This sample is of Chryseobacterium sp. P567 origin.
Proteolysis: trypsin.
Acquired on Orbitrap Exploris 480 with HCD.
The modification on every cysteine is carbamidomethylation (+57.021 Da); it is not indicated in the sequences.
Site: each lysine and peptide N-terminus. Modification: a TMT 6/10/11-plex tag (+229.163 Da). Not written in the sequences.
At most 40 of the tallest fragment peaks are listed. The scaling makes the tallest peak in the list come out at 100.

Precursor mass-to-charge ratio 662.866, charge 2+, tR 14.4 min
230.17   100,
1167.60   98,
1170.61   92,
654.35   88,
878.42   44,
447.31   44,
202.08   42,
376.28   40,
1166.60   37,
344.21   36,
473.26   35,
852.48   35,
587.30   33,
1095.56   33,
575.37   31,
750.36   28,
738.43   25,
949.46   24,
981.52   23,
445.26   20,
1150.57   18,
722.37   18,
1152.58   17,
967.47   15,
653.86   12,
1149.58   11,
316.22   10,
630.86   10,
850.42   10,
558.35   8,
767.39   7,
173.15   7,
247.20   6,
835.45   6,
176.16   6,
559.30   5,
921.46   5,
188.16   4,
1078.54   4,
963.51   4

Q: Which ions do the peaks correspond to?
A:
- y1, 376.28
- y2, 447.31
- y3, 575.37
- y4, 738.43
- y5, 852.48
- y6, 981.52
- b1, 344.21
- b2, 473.26
- b3, 587.30
- b4, 750.36
- b5, 878.42
- b6, 949.46
- y3-NH3, 558.35
- y5-NH3, 835.45
- y6-H2O, 963.51
- a1, 316.22
- a2, 445.26
- a3, 559.30
- a4, 722.37
- a5, 850.42
- a6, 921.46
- precursor-H2O++, 653.86
- precursor-NH3++, 654.35
- whole tag, 230.17

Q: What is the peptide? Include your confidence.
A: NENYQAK
Estimated probability: 99%

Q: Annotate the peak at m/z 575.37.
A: Identity of m/z 575.37: y3 - the last 3 residues (QAK), charge 1+.

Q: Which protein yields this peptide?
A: TonB-dependent receptor (EG352_10160, A0AAD0YWA3, Chryseobacterium indologenes), residues 409 to 415.

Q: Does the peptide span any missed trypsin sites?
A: Zero.